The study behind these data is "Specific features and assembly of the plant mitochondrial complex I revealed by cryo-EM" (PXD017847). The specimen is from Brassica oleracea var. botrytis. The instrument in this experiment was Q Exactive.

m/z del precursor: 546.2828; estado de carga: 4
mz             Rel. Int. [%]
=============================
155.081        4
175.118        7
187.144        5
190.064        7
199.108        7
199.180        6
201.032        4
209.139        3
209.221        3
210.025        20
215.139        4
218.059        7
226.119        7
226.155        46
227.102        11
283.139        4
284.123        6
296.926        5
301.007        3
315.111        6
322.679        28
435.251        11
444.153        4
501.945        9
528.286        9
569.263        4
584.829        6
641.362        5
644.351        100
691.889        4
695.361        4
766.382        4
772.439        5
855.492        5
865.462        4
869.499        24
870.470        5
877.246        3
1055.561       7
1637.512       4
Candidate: C[+57.0215]GPEGGNKTLLGEPKPPQFR [0.99]
Share of listed intensity explained: 78%
Precursor neutral mass: 2181.102 Da
Peak identities:
155.081 → internal-GP
175.118 → y1
187.144 → internal-TL-CO
190.064 → a2
199.108 → internal-PE-CO
215.139 → internal-TL
218.059 → b2
226.119 → internal-PQ
226.155 → internal-PK
227.102 → internal-PE
284.123 → internal-GPE
315.111 → b3
322.679 → y5++
435.251 → y7++
444.153 → b4
528.286 → y9++
584.829 → y10++
641.362 → y11++
644.351 → y5
691.889 → y12++
772.439 → y6
869.499 → y7
1055.561 → y9